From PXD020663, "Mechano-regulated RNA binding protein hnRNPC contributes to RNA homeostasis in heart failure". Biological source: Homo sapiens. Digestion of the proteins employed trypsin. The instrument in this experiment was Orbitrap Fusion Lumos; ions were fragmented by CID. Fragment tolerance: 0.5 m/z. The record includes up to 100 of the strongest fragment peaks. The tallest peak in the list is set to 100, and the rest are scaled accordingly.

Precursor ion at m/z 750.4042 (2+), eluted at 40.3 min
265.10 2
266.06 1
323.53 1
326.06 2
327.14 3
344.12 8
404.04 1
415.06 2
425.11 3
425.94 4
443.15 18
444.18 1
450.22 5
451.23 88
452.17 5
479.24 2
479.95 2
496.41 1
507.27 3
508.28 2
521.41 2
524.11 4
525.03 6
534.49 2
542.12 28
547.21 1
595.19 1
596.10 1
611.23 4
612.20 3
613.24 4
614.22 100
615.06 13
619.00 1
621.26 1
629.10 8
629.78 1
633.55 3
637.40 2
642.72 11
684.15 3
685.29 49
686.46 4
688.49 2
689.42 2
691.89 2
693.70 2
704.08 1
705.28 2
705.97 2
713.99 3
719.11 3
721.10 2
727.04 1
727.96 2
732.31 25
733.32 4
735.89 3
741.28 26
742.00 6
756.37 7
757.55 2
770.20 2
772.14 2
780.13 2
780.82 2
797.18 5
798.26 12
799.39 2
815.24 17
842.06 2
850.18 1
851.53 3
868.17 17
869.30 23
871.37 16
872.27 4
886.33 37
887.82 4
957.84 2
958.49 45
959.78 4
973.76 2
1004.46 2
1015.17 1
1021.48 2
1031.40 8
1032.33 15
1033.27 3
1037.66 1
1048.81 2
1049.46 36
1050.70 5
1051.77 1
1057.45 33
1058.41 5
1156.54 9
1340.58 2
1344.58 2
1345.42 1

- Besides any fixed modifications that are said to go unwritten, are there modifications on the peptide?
  Yes, this peptide carries a TMTpro tag on K11.

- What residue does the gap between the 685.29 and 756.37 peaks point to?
  Observed 71.08, residue mass 71.04, matched to alanine (A).

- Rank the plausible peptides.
  NTQVVSDAAYK[+304.2071]
Match probability: 99%
Competing matches: none in contention

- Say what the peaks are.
  y1: 451.23
y2: 614.22
y3: 685.29
y4: 756.37
y5: 871.37
y6: 958.49
y7: 1057.45
y8: 1156.54
y9^2: 642.72
b3: 344.12
b4: 443.15
b5: 542.12
b6: 629.10
b8: 815.24
b9: 886.33
b10: 1049.46
b3-H2O: 326.06
b3-NH3: 327.14
b4-H2O: 425.11
b5-H2O: 524.11
b6-H2O: 611.23
b8-H2O: 797.18
b8-NH3: 798.26
b9-H2O: 868.17
b9-NH3: 869.30
b10-H2O: 1031.40
b10-NH3: 1032.33
a4: 415.06
prec-H2O^2: 741.28
b4 iso1: 444.18
y1 iso1: 452.17
y2 iso1: 615.06
y3 iso1: 686.46
y4 iso1: 757.55
b8-NH3 iso1: 799.39
y5 iso1: 872.27
b10-NH3 iso1: 1033.27
y7 iso1: 1058.41

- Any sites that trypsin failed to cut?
  None were missed.